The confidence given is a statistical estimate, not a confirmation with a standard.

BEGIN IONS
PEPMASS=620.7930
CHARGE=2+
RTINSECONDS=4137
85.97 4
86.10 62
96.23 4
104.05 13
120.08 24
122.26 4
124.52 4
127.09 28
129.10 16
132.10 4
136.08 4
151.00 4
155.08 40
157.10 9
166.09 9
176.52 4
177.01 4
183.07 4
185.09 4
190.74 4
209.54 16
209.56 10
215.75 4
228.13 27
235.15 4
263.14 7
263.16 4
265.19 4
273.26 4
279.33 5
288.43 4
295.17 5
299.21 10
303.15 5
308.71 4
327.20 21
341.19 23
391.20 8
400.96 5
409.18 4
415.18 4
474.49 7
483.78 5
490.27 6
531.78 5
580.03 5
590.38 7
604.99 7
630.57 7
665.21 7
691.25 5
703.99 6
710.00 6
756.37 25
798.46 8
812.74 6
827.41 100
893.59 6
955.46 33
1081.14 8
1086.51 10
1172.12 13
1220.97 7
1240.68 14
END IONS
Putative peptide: GPMQAAYREAF
Match probability: 0.99
Molecular formula: C55H81N15O16S
Calculated mass: 1239.5706 Da
Error: +0.6 ppm
Share of listed intensity explained: 39%
Source protein: Enhancer of mRNA-decapping protein 4 (EDC4, Q6P2E9)
Residues: 1108-1118
Organism: Homo sapiens
Neutral mass: 1239.571 Da
Stretches of unproven order: G1-P2, A6-A10
Assigned peaks:
M immonium	104.05
F immonium	120.08
a2	127.09
Y immonium	136.08
b2	155.08
y1	166.09
y6	756.37
y7	827.41
y8	955.46
y9	1086.51

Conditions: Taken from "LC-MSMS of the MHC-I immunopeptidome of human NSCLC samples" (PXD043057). Source species: Homo sapiens. Undigested sample; no protease applied. Data were collected on orbitrap.